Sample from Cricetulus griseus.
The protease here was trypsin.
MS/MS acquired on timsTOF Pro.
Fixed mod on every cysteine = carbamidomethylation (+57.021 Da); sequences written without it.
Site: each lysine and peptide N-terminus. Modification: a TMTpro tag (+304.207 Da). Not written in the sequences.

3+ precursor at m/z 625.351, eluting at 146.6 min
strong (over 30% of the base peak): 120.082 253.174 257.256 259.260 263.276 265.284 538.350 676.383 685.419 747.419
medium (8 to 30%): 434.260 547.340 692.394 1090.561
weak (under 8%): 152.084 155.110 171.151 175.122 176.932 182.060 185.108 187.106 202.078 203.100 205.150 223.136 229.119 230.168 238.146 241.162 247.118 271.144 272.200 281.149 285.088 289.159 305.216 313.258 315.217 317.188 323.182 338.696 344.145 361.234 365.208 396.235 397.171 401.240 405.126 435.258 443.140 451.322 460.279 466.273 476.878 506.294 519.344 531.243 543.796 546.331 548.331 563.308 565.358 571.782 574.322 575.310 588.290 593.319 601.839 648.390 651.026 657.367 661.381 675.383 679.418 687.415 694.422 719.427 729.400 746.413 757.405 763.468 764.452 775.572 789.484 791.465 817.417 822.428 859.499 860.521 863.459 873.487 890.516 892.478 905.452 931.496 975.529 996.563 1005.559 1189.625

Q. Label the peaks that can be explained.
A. 451.322: y_1, 538.350: y_2, 685.419: y_3, 434.260: b_1, 547.340: b_2, 676.383: b_3, 747.419: b_4, 975.529: b_6, 1090.561: b_7, 1189.625: b_8, 519.344: a_2, 648.390: a_3, 719.427: a_4, 344.145: internal LDD, 120.082: imm. F, 305.216: intact tag

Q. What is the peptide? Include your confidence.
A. ELEALDDVFSK (secure)

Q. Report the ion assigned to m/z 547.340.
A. m/z 547.340 is b_2: the first 2 residues (EL), charge 1+.